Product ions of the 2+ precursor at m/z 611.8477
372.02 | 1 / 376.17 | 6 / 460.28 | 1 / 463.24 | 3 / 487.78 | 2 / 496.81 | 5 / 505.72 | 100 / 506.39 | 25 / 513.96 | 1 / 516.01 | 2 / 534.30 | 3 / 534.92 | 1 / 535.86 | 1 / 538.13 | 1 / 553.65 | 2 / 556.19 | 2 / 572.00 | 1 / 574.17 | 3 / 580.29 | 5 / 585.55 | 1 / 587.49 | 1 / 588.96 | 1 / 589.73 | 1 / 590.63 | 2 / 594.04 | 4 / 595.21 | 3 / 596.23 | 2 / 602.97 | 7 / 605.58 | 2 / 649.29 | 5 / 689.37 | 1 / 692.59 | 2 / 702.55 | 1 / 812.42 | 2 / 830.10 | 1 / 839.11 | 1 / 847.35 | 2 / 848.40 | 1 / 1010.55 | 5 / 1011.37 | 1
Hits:
* VLPTYDASK(+229.16) (99%)
Modified residues: a TMT 6/10/11-plex tag on K9 | Molecular formula: C53[13C]4H92N11[15N]O17 | Monoisotopic mass: 1221.6808 Da | Mass error: +0.0 ppm | Backbone bonds with an ion: 6 of 8 | Protein: Filamin-B (FLNB, O75369) | Position in protein: 1511-1519 | Organism: Homo sapiens | Observed mass: 1221.681 Da | Residues whose order the peaks leave open: V1-L2, P3-T4
Annotated peaks: 505.72 [y(7) 2+], 602.97 [precursor-H2O 2+], 376.17 [y(1)], 1010.55 [y(7)], 649.29 [y(4)], 496.81 [y(7)-H2O 2+], 534.30 [y(3)], 463.24 [y(2)], 574.17 [b(5)], 847.35 [b(8)], 812.42 [y(5)], 848.40 [b(8) M+1], 1011.37 [y(7) M+1]

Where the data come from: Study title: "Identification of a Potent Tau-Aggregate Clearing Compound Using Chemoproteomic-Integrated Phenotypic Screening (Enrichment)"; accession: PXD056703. The sample under study is from Homo sapiens. Conditions of this sample: strain: SH-SY5Y; material: cell lysate; extract: streptavidin enrichment of probe-labelled proteins. For digestion, trypsin was used. Instrument = Orbitrap Fusion Lumos; fragmentation = CID. Fragment m/z values are accurate only to about 0.5.